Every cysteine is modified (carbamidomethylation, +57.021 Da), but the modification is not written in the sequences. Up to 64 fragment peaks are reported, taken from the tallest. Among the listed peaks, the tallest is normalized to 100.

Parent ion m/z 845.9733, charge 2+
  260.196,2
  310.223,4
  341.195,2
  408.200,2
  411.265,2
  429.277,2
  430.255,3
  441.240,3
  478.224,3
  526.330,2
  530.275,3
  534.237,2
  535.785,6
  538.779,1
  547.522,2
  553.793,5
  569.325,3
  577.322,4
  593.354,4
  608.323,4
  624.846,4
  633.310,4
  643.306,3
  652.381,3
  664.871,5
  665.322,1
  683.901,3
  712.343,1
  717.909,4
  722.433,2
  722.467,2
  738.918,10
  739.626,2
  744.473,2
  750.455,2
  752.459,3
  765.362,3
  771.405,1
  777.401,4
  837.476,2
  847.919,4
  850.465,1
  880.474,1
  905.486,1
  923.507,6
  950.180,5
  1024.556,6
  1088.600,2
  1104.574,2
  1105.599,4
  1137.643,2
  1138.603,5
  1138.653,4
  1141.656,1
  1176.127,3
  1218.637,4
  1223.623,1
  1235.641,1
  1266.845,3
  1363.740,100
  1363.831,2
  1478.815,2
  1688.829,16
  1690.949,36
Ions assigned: 260.20 [y2+] | 593.35 [y4+] | 923.51 [y7+] | 1024.56 [y8+] | 1137.64 [y9+] | 569.33 [y9++] | 1363.74 [y11+] | 738.92 [y12++] | 624.85 [y10-H2O++] | 837.48 [prec-NH3++] | 1690.95 [prec+] | 441.24 [int. TIPE]
Best candidate: ITIPEITSDKWFLK [secure, 99%]
Modified residues: none
Chemical formula: C81H127N17O22
Monoisotopic mass: 1689.9342 Da
Precursor error: -1.2 ppm
Cleavages seen: 7 of 13
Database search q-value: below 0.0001

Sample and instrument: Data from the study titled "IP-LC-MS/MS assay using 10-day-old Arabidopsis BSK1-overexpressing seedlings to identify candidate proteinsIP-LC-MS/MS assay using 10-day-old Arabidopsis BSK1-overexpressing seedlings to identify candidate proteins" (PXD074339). Sample source (organism): Arabidopsis thaliana. Recorded for this sample: material: seedlings; time: 10 days; extract: anti-GFP immunoprecipitation. The proteins had been digested by trypsin. Note that the data were acquired on timsTOF Pro with CID fragmentation.